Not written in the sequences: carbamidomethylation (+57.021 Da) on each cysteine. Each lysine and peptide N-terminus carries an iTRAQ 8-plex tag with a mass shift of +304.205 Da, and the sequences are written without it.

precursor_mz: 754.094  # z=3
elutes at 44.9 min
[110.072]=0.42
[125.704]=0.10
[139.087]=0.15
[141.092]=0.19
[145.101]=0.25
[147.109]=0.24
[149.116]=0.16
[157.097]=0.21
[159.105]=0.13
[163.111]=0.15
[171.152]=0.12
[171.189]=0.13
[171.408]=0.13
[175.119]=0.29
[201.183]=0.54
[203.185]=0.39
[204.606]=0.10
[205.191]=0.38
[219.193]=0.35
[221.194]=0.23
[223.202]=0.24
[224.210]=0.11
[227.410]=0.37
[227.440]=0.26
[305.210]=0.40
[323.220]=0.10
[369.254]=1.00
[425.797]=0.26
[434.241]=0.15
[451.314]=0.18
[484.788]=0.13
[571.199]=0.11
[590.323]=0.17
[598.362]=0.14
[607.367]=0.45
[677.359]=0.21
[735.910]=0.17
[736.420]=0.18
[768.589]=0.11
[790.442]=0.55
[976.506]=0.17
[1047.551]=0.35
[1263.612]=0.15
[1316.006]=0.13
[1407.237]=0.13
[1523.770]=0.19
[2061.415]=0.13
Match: KIFTDAADLSGVTGTR
Confidence in the match: almost certain
Modifications: only the fixed ones
Bond coverage: 10 of 15
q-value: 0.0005
From protein: Serpin domain-containing protein (LOC102175387, A0A452F854)
Taxon: Capra hircus
Observed mass: 2259.260 Da
Order not shown by the fragments: T4-D5, A7-D8, G11-V12, T13-T15
Labelled peaks: 369.254 b1++, 790.442 y8, 607.367 b5++, 1047.551 y11, 175.119 y1, 425.797 b2++, 677.359 y7, 1523.770 y15, 590.323 y6, 735.910 b8++, 976.506 y10, 1263.612 y13, 434.241 y4, 598.362 b5-H2O++

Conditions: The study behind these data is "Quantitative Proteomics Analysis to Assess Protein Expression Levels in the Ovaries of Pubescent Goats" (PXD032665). The biological material was derived from Capra hircus. Sample details: strain: Anhui white goat; material: ovary; itraq mix: prepubertal and pubertal ovaries. Enzymatic digestion was performed using trypsin. The data come from Q Exactive HF.